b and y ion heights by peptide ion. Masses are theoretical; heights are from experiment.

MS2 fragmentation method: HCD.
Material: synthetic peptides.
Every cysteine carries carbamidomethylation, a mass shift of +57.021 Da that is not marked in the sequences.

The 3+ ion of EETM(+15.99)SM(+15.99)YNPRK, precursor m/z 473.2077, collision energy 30
147.113	6	y1
200.637	7	y3²⁺
257.658	2	y4²⁺
259.092	5	b2
303.214	1	y2
339.190	8	y5²⁺
400.267	56	y3
412.708	13	y6²⁺
456.224	100	y7²⁺
514.310	25	y4
529.742	50	y8²⁺
580.265	59	y9²⁺
644.787	6	y10²⁺
677.373	35	y5
824.408	5	y6
911.440	22	y7

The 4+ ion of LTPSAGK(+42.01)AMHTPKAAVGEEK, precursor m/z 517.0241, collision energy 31
147.113	27	y1
203.103	3	y3²⁺
215.139	43	b2
276.155	21	y2
462.219	29	y4
464.759	9	y9²⁺
515.282	5	y10²⁺
532.612	10	y15³⁺
554.299	4	b17³⁺
556.291	14	y16³⁺
561.288	9	y5
583.812	5	y11²⁺
585.302	31	y17³⁺
617.652	100	y18³⁺
632.325	11	y6
649.332	4	y12²⁺
651.335	5	y19³⁺
684.851	6	y13²⁺
703.362	14	y7
769.903	5	y14²⁺
798.414	24	y15²⁺
802.435	4	b16²⁺
833.933	24	y16²⁺
877.449	39	y17²⁺
928.510	19	y9

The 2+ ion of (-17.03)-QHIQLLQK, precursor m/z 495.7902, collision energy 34
147.113	16	y1
249.098	100	b2
275.171	12	y2
362.182	19	b3
388.255	9	y3
440.274	1	y7²⁺
490.241	28	b4
501.340	7	y4
603.325	15	b5
629.398	6	y5
716.409	2	b6
742.482	6	y6

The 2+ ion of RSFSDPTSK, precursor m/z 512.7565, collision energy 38
147.113	15	y1
234.145	23	y2
335.193	8	y3
432.245	23	y4
478.241	5	b4
593.268	100	b5
690.321	2	b6
791.368	5	b7
878.400	2	b8

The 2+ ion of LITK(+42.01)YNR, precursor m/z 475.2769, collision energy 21
175.119	2	y1
227.175	32	b2
289.162	3	y2
328.223	4	b3
362.193	37	y5²⁺
418.735	8	y6²⁺
452.225	11	y3
498.329	2	b4
622.331	10	y4
723.378	100	y5
836.462	6	y6

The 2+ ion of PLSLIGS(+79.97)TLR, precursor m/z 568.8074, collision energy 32
175.119	32	y1
211.144	100	b2
288.203	5	y2
298.176	72	b3
389.251	16	y3
411.260	34	b4
524.344	7	b5
556.249	4	y4
613.271	14	y5
726.355	31	y6
839.439	21	y7
926.471	89	y8
1039.555	21	y9

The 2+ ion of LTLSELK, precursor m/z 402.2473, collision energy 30
147.113	16	y1
215.139	37	b2
260.197	49	y2
389.239	9	y3
415.255	4	b4
476.271	51	y4
544.298	3	b5
589.356	100	y5
690.403	90	y6

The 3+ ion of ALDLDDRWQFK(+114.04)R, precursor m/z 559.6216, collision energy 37
175.119	19	y1
185.128	14	b2
300.155	8	b3
417.257	4	y2
517.786	31	y6²⁺
564.325	7	y3
575.299	57	y7²⁺
632.813	21	y8²⁺
689.355	41	y9²⁺
692.384	6	y4
746.868	100	y10²⁺
803.410	7	y11²⁺
878.463	12	y5

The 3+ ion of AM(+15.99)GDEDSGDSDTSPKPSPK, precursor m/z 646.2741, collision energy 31
147.113	2	y1
219.080	33	b2
244.166	17	y2
276.101	6	b3
327.203	6	y6²⁺
331.198	3	y3
370.719	4	y7²⁺
391.128	7	b4
421.243	12	y8²⁺
428.250	27	y4
478.756	2	y9²⁺
520.171	4	b5
522.272	14	y10²⁺
556.345	4	y5
579.786	5	y11²⁺
608.296	23	y12²⁺
635.198	4	b6
651.812	37	y13²⁺
653.398	34	y6
709.326	39	y14²⁺
722.230	1	b7
740.430	15	y7
773.847	22	y15²⁺
831.360	11	y16²⁺
841.478	17	y8
859.871	100	y17²⁺
894.278	2	b9
933.389	1	y18²⁺
956.505	8	y9
1043.537	16	y10
1096.337	2	b11
1158.564	5	y11
1215.585	10	y12
1302.617	7	y13
1417.644	3	y14